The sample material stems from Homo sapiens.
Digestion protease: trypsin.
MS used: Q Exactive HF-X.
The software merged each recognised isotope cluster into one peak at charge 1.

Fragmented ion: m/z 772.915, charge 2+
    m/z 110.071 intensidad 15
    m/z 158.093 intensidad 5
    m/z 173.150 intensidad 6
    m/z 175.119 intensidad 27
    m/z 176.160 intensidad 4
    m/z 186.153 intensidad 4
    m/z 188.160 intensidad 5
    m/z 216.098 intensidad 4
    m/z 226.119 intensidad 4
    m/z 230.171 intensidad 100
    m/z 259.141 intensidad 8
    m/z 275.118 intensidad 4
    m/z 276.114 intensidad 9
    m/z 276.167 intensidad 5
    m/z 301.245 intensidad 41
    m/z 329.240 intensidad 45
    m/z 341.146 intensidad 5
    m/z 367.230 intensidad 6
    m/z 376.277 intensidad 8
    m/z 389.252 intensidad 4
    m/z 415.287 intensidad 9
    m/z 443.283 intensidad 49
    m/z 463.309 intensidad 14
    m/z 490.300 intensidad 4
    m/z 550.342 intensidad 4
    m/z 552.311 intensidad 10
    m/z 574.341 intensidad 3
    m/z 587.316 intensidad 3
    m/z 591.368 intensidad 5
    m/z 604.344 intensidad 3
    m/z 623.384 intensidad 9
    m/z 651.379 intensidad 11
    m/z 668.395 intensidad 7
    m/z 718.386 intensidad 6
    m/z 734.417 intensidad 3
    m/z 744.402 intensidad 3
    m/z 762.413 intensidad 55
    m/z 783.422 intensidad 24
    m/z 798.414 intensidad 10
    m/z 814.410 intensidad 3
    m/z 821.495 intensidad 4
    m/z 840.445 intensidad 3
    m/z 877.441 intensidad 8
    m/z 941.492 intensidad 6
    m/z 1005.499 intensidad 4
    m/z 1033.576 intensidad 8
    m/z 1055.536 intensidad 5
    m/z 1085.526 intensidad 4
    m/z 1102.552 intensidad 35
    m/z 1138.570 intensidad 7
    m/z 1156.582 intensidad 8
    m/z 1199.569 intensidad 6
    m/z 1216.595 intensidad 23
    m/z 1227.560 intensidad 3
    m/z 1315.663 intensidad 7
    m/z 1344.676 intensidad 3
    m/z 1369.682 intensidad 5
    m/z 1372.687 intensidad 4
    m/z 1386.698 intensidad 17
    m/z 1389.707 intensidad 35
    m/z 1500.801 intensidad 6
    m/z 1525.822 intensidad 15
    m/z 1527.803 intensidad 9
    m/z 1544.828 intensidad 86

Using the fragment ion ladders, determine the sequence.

The precursor's neutral mass is 1543.815 Da, given m/z 772.915 and charge 2+.

Here is the y series, read from the C-terminus and starting from water plus a proton (19.018):
y1 175.119: +156.101 = R
y2 276.167: +101.048 = T
y3 389.252: +113.085 = L/I
y4 490.300: +101.048 = T
y5 604.344: +114.044 = N
y7 762.413: +158.069 = a gap consistent with A + S, or G + T
y8 877.441: +115.028 = D
y9 1005.499: +128.058 = Q
y10 1102.552: +97.053 = P
y11 1216.595: +114.043 = N
Final y -> MH+: 328.23 = V with the terminal +229.16

b-ion series, N-terminus onward, starting at 1.007 (a proton):
b1 329.240: +328.233 = V with the terminal +229.16
b2 443.283: +114.043 = N
b4 668.395: +225.112 = a gap consistent with P + Q
b5 783.422: +115.027 = D
b6 840.445: +57.023 = G
b7 941.492: +101.047 = T
b8 1055.536: +114.044 = N
b9 1156.582: +101.046 = T
How far from the last b ion to MH+ minus water? 370.23 = residues left unassigned

The peptide in the match is (+229.16)-VNPQDGTNTLTR, at 1543.816 Da by calculation. The mass differences alone cannot distinguish L from I.

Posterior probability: 99%
Peaks accounted for: 175.12 y1+ | 276.17 y2+ | 389.25 y3+ | 490.30 y4+ | 604.34 y5+ | 762.41 y7+ | 877.44 y8+ | 1005.50 y9+ | 1102.55 y10+ | 1216.60 y11+ | 329.24 b1+ | 443.28 b2+ | 668.40 b4+ | 783.42 b5+ | 840.45 b6+ | 941.49 b7+ | 1055.54 b8+ | 1156.58 b9+ | 158.09 y1-NH3+ | 259.14 y2-NH3+ | 587.32 y5-NH3+ | 744.40 y7-H2O+ | 1085.53 y10-NH3+ | 1199.57 y11-NH3+ | 1138.57 b9-H2O+ | 301.25 a1+ | 415.29 a2+ | 1544.83 p+ | 216.10 TN internal | 226.12 PQ internal | 341.15 PQD internal | 230.17 cleaved tag